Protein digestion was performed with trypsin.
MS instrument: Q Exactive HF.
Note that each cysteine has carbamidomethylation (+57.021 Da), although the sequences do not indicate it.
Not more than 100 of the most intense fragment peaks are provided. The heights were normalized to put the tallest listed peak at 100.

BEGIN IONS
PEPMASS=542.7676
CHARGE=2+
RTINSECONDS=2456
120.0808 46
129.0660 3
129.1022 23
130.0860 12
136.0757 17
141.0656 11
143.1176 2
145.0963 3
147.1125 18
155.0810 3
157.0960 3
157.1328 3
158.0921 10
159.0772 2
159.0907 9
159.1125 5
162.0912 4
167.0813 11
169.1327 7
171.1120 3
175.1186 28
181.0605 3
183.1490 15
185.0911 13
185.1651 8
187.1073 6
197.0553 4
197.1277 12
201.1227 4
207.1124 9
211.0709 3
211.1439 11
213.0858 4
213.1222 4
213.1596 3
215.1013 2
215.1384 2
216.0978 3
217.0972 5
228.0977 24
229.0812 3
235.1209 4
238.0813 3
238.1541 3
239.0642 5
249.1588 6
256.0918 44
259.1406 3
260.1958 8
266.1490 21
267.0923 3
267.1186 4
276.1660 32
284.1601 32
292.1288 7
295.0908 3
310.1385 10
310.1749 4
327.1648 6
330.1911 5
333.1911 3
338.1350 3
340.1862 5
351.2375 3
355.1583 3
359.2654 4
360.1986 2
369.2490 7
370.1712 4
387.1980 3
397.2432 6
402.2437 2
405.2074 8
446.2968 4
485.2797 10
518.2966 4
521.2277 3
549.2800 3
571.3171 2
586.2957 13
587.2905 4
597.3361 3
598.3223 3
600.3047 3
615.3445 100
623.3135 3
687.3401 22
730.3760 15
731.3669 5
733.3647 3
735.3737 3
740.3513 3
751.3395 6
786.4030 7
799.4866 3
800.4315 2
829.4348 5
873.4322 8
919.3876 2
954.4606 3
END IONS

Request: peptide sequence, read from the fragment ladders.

Precursor m/z 542.7676 at 2+ works out to 1083.521 Da neutral mass.

y ladder (C-terminus first), start = water + proton (19.018):
y1 175.1186: +156.1008 = R
y2 276.1660: +101.0474 = T
y3 405.2074: +129.0414 = E
y4 518.2966: +113.0892 = L/I
y5 615.3445: +97.0479 = P
y6 730.3760: +115.0315 = D
y7 829.4348: +99.0588 = V
MH+ - last y ion: 255.09 = an unread stretch

From the N-terminus, the b series, with one proton (1.007) as its origin:
b1 141.0656: +140.0583 = N with the terminal +26.02
b2 256.0918: +115.0262 = D
b3 355.1583: +99.0665 = V

The match is (+26.02)-NDVDPIETR (calculated mass 1083.520 Da). Note that the steps do not separate L from I.

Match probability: 85%
Annotated peaks: 615.34 (y5), 256.09 (b2), 276.17 (y2), 175.12 (y1), 228.10 (a2), 730.38 (y6), 141.07 (b1), 158.09 (y1-NH3), 405.21 (y3), 327.16 (a3), 340.19 (PIE internal), 829.43 (y7), 239.06 (b2-NH3), 518.30 (y4), 598.32 (y5-NH3), 387.20 (y3-H2O), 259.14 (y2-NH3), 355.16 (b3), 597.34 (y5-H2O), 338.14 (b3-NH3), 238.08 (b2-H2O)